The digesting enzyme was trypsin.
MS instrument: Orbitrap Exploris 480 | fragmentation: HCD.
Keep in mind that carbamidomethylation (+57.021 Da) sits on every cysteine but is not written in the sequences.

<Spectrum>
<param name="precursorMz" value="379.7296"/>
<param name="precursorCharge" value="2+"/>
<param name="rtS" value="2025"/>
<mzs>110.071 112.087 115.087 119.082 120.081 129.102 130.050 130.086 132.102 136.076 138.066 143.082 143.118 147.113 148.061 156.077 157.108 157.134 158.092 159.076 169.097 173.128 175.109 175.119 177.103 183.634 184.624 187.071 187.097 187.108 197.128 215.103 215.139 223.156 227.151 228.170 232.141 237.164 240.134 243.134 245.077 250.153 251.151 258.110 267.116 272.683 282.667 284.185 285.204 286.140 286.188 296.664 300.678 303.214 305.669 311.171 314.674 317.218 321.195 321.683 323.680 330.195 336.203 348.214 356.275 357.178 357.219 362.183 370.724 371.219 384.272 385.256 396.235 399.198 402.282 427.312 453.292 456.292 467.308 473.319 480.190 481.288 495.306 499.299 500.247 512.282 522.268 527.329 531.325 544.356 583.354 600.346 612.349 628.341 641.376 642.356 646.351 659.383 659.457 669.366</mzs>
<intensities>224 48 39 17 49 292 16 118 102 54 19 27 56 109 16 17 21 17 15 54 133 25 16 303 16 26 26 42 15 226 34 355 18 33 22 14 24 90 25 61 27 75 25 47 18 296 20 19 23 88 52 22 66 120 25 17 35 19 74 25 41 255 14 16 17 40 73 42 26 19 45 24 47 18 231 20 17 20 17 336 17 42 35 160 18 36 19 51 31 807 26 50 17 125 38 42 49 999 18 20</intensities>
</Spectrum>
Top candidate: VDAAVKR, 99%
Formula: C32H59N11O10
Calculated monoisotopic mass: 757.4446 Da
Mass error: +0.0 ppm
Explained intensity: 62%
Cleavages seen: 6 of 6
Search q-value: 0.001
Residues whose order the peaks leave open: none
Peak labels: 175.119 is y1 +R, 303.214 is y2 +K, 402.282 is y3 +V, 473.319 is y4 +A, 237.164 is y4(2+), 544.356 is y5 +A, 272.683 is y5(2+), 659.383 is y6 +D, 330.195 is y6(2+), 215.103 is b2 +VD, 286.140 is b3 +A, 357.178 is b4 +A, 157.108 is y1-H2O, 158.092 is y1-NH3, 285.204 is y2-H2O, 286.188 is y2-NH3, 384.272 is y3-H2O, 385.256 is y3-NH3, 456.292 is y4-NH3, 527.329 is y5-NH3, 641.376 is y6-H2O, 642.356 is y6-NH3, 321.683 is y6-NH3(2+), 187.108 is a2, 370.724 is precursor-H2O(2+), 371.219 is precursor-NH3(2+), 115.087 is int AA-CO, 143.082 is int AA, 159.076 is int DA-CO, 187.071 is int DA, 228.170 is int VK, 258.110 is int DAA, 112.087 is imm. R-NH3